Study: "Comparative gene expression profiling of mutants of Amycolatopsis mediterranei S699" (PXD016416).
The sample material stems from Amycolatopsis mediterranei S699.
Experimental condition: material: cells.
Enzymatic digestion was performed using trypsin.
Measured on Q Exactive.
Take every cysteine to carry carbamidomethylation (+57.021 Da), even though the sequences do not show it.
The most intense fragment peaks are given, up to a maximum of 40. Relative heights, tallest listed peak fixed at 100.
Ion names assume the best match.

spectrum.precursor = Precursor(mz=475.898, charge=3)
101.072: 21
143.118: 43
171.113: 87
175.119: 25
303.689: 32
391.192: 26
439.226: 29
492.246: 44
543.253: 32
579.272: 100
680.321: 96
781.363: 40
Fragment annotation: 101.072 immonium Q, 143.118 a2, 171.113 b2, 175.119 y1, 391.192 y3, 439.226 b5-H2O, 492.246 y4, 579.272 y5, 680.321 y6, 781.363 y7
Rank 1: VATGQSTTTSTTDR
Probability correct: 99%
Elemental formula: C55H96N18O26; Share of listed intensity explained: 89%; Bonds covered: 7 of 13; Source protein: Lysyl tRNA synthetase-like protein (RAM_08690, A0A9R0U739); Species: Amycolatopsis mediterranei; Observed mass: 1424.672 Da; Order not fixed by the main ion series: V1-A2, T3-T7, T12-D13